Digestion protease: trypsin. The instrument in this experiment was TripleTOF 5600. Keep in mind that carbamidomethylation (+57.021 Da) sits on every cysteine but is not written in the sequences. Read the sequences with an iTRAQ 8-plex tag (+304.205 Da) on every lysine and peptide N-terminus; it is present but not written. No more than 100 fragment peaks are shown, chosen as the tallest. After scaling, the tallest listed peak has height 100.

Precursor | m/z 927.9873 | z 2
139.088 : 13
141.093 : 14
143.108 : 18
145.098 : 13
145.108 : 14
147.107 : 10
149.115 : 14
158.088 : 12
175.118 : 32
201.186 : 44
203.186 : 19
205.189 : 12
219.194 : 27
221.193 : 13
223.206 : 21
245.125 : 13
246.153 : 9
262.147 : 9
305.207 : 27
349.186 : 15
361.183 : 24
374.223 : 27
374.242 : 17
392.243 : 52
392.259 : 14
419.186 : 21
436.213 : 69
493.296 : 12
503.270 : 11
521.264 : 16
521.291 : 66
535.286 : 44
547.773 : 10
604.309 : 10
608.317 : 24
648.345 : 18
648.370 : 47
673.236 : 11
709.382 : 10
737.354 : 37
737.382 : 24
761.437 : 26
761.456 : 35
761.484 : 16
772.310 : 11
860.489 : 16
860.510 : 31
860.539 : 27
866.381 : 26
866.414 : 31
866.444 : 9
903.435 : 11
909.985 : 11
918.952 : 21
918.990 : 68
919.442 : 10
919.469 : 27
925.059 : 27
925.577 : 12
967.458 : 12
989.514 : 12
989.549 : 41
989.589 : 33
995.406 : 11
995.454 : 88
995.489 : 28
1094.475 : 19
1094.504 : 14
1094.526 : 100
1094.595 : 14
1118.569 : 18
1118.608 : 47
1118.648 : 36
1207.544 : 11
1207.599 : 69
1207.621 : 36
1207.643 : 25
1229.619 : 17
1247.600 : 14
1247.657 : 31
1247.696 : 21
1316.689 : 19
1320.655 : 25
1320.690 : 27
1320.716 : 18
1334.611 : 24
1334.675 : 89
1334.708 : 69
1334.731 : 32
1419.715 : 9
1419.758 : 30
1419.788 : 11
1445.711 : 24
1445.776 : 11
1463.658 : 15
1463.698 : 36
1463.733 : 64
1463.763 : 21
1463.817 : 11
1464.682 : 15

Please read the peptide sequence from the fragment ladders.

The 2+ precursor ion, m/z 927.9873, has neutral mass 1853.960 Da.

For the y series, read from the C-terminus and start from water plus a proton (19.018):
y1 175.118: +156.100 = R
y2 262.147: +87.029 = S
y3 349.186: +87.039 = S
y4 436.213: +87.027 = S
y5 535.286: +99.073 = V
y6 648.370: +113.084 = L/I
y7 761.456: +113.086 = L/I
y8 860.510: +99.054 = V
y9 989.549: +129.039 = E
y10 1118.608: +129.059 = E
y11 1247.657: +129.049 = E
y12 1334.675: +87.018 = S
y13 1463.733: +129.058 = E
From the final y ion to the full peptide (MH+): 391.23 = S with the terminal +304.21

b-ion series, N-terminus onward, starting at 1.007 (a proton):
b1 392.243: +391.236 = S with the terminal +304.21
b2 521.291: +129.048 = E
b3 608.317: +87.026 = S
b4 737.354: +129.037 = E
b5 866.414: +129.060 = E
b6 995.454: +129.040 = E
b7 1094.526: +99.072 = V
b8 1207.599: +113.073 = L/I
b9 1320.690: +113.091 = L/I
b10 1419.758: +99.068 = V

The spectrum matches SESEEEVLLVSSSR, whose calculated mass is 1853.953 Da. Note that the steps do not separate L from I.

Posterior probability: 99%
Assignments: 175.118 (y1), 245.125 (y2-NH3), 262.147 (y2), 349.186 (y3), 392.243 (b1), 419.186 (y4-NH3), 436.213 (y4), 493.296 (a2), 503.270 (b2-H2O), 521.291 (b2), 535.286 (y5), 608.317 (b3), 648.370 (y6), 737.354 (b4), 761.456 (y7), 860.510 (y8), 866.414 (b5), 918.990 (precursor-H2O 2+), 919.469 (precursor-NH3 2+), 967.458 (a6), 989.549 (y9), 995.454 (b6), 1094.526 (b7), 1118.608 (y10), 1207.599 (b8), 1229.619 (y11-H2O), 1247.657 (y11), 1316.689 (y12-H2O), 1320.690 (b9), 1334.675 (y12), 1419.758 (b10), 1445.711 (y13-H2O), 1463.733 (y13)